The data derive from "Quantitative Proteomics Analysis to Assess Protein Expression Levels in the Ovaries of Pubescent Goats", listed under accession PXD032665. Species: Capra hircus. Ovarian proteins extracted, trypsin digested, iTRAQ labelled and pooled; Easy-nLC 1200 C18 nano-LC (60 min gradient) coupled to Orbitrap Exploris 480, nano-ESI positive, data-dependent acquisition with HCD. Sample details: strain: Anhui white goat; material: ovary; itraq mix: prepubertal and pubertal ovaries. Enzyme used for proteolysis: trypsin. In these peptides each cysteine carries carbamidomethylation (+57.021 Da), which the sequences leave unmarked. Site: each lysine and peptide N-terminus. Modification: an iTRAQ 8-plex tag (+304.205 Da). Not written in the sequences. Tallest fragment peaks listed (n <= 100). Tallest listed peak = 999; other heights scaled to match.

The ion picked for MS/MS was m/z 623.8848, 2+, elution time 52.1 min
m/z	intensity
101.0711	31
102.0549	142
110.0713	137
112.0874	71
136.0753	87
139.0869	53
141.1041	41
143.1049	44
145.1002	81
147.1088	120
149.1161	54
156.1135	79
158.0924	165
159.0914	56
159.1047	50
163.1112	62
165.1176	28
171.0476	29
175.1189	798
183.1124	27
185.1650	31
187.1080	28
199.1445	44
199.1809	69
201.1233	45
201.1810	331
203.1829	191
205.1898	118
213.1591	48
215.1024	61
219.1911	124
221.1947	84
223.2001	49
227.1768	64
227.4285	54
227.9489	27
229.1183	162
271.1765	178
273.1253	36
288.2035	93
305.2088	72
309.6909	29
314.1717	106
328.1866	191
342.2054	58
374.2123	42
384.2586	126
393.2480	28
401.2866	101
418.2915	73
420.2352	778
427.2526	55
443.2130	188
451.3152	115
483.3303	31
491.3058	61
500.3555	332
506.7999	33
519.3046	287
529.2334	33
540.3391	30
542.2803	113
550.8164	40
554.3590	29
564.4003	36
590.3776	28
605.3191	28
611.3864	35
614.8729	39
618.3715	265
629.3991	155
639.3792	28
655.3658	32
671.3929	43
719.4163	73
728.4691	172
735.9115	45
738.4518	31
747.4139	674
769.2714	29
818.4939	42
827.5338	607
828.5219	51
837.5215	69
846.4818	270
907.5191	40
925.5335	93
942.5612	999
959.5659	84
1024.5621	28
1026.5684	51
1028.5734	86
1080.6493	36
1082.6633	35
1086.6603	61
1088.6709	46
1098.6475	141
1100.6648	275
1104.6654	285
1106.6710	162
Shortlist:
- DVVEVLLR - 99%
Mods: only the fixed ones; Formula: C49[13C]7H99N14[15N]O16; Theoretical neutral mass: 1245.7599 Da; Error: -3.9 ppm; Share of listed intensity explained: 52%; Bonds covered: 7 of 7; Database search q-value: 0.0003; Neutral mass: 1245.755 Da
Peak identities: 102.0549: immonium E, 112.0874: immonium R-17, 158.0924: y1-17, 175.1189: y1, 185.1650: int VL-28, 199.1445: int VV, 199.1809: int LL-28, 201.1233: int VE-28, 213.1591: int VL, 227.1768: int LL, 229.1183: int VE, 271.1765: y2-17, 288.2035: y2, 328.1866: int VVE, 384.2586: y3-17, 401.2866: y3, 420.2352: b1, 427.2526: int VVEV, 483.3303: y4-17, 491.3058: a2, 500.3555: y4, 519.3046: b2, 590.3776: a3, 611.3864: y5-18, 614.8729: p-18^2, 618.3715: b3, 629.3991: y5, 728.4691: y6, 747.4139: b4, 818.4939: a5, 827.5338: y7, 846.4818: b5, 959.5659: b6